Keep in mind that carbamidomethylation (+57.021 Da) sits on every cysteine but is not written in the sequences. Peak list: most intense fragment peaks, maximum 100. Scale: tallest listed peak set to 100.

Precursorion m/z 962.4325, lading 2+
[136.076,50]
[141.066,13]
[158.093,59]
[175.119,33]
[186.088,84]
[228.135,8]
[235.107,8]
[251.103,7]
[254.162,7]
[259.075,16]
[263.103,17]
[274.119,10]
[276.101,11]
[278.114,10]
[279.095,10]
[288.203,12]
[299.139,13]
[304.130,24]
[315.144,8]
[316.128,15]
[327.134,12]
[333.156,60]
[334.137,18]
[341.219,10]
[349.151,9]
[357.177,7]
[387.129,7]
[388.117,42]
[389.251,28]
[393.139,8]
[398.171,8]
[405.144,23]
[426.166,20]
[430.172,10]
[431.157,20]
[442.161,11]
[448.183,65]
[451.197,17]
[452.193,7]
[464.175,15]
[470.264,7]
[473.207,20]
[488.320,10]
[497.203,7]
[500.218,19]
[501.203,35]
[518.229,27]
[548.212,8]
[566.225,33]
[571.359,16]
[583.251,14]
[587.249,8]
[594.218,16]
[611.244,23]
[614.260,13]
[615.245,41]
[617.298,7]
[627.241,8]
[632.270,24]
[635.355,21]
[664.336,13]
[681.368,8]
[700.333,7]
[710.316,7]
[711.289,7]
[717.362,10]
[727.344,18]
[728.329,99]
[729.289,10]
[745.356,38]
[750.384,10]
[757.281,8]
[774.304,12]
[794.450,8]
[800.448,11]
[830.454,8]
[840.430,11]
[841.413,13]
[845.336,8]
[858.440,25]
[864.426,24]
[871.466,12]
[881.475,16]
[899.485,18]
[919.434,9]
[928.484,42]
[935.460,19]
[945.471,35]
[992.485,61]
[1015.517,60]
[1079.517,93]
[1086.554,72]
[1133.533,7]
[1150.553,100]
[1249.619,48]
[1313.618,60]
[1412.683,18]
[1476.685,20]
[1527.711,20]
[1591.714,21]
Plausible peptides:
#1 NAFDYYASGANDM[+15.9949]VTLR (confidence 99%)
Elemental formula: C83H122N22O29S; Calculated monoisotopic mass: 1922.8469 Da; Mass error: +1.9 ppm; Intensity explained: 60%; Backbone bonds with an ion: 15 of 16; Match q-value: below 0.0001; Protein match: Glycolate Oxidase (GOX, D8LDI6); Position in protein: 43-59; Observed mass: 1922.850 Da
Assigned peaks: y11 1150.553; y10 1079.517; b2 186.088; y11-CH4SO 1086.554; b4 448.183; y9 992.485; y10-CH4SO 1015.517; b3 333.156; y12 1313.618; a2 158.093; imm. Y 136.076; y12-CH4SO 1249.619; y9-CH4SO 928.484; y1 175.119; y3 389.251; y7 864.426; b5 611.244; y14 1591.714; y5 635.355; int. FDY 426.166; b4-NH3 431.157; y14-CH4SO 1527.711; y13 1476.685; y8 935.460; y13-CH4SO 1412.683; int. FD 263.103; y5-CH4SO 571.359; b5-NH3 594.218; b3-NH3 316.128; a5 583.251; int. YY-CO 299.139; b6 774.304; y2 288.203; y8-CH4SO 871.466; int. YY 327.134; int. DYY 442.161; y4 488.320; y6 750.384; int. DY 279.095; b4-H2O 430.172; b3-H2O 315.144; int. YA 235.107; b6-NH3 757.281; int. YYA 398.171; int. DY-CO 251.103; y11-NH3 1133.533; int. AFDY 497.203

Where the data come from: Origin (species): Ectocarpus siliculosus. Experimental condition: strain: Ec32; material: histones from isolated nuclei; extract: acid-extracted histones, SDS-PAGE gel band, protease digest. The protein sample was treated with trypsin for digestion. Mass spectrometer Q Exactive HF-X, fragmentation HCD.